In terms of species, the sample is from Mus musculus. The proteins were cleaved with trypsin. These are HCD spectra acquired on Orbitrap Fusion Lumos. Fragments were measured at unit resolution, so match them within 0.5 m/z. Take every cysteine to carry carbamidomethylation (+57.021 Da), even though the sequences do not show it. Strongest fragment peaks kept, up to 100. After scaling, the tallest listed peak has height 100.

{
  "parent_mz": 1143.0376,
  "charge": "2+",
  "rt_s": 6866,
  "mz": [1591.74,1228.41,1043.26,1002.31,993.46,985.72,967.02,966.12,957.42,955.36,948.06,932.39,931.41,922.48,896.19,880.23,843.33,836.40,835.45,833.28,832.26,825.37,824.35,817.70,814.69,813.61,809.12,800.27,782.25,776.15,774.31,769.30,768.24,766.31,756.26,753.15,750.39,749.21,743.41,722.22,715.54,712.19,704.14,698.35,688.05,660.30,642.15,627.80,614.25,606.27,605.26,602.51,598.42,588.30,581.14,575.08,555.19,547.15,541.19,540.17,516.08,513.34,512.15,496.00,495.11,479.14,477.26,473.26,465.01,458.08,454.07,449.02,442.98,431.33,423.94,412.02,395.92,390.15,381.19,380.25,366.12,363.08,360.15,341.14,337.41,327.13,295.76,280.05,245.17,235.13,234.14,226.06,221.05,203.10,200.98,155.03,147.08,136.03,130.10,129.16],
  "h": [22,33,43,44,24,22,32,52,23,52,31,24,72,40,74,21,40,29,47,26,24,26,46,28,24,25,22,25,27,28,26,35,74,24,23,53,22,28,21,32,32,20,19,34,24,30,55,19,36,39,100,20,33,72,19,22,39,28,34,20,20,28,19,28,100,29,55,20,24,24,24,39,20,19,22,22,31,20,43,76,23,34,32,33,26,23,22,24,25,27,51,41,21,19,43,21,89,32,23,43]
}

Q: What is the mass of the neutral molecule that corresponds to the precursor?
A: Neutral mass: 2284.061 Da; formula: (m/z − 1.00728) × 2.

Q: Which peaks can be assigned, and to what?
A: 147.08 is y1 +K, 234.14 is y2 +S, 363.08 is y3 +E, 605.26 is y5 +NQ, 768.24 is y6 +Y, 931.41 is y7 +Y, 1002.31 is y8 +A, 966.12 is y16++, 1043.26 is y18++ +PG, 200.98 is b2 +AE, 129.16 is y1-H2O, 473.26 is y4-H2O, 280.05 is b3-H2O, 824.35 is b8-H2O, 327.13 is a4, 136.03 is Imm-Y, 606.27 is y5 M+1, 769.30 is y6 M+1, 932.39 is y7 M+1

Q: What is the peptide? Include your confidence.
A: AEPGPQDFSLLQAYYNQESK
Match probability: 99%

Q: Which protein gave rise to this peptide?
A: Nonsense-mediated mRNA decay factor SMG8 (Smg8, Q8VE18), residues 128 to 147.

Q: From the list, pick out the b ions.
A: b2.

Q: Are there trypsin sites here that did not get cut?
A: Count: 0.

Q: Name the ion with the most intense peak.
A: The signal at m/z 605.26 corresponds to y5, namely the last 5 residues (NQESK), charge 1+.